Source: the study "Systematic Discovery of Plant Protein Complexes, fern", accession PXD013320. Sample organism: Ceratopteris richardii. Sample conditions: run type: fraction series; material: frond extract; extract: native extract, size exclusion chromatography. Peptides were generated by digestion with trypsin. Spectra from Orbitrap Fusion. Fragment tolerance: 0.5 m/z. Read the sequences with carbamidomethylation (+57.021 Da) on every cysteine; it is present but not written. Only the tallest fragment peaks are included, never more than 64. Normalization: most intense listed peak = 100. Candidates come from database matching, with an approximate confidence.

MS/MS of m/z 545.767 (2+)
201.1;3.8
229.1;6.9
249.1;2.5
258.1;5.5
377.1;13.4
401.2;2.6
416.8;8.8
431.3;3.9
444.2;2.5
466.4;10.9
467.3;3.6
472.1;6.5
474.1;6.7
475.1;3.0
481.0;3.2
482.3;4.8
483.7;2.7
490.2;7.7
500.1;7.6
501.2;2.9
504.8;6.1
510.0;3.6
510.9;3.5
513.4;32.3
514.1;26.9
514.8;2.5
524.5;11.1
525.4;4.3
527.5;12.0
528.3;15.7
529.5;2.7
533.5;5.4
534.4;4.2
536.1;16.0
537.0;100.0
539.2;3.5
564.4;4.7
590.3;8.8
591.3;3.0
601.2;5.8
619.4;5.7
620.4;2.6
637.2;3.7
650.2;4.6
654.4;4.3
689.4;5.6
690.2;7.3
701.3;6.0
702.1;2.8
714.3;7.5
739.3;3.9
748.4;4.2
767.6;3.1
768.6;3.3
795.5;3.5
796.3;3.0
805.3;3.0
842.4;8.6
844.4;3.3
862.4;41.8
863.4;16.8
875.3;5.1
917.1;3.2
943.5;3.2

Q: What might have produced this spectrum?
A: VEGGEEIKTE - 0.99

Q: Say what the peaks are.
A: p-H2O++ at 537.0 | y8 at 862.4 | y8 iso1 at 863.4 | y3 at 377.1 | b8 at 842.4 | y4 at 490.2 | b7 at 714.3 | b2 at 229.1 | b5 at 472.1 | b6 at 601.2 | a3 at 258.1 | y6 at 748.4 | a2 at 201.1 | y8-H2O at 844.4 | b9 at 943.5 | y7 at 805.3 | y2 at 249.1

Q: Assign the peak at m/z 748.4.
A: m/z 748.4 is assigned as y6, that is, the last 6 residues (EEIKTE), charge 1+.

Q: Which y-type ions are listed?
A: y2, y3, y4, y6, y7 and y8.

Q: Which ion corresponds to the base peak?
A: Peak at m/z 537.0, assigned p-H2O++: the whole peptide after loss of water.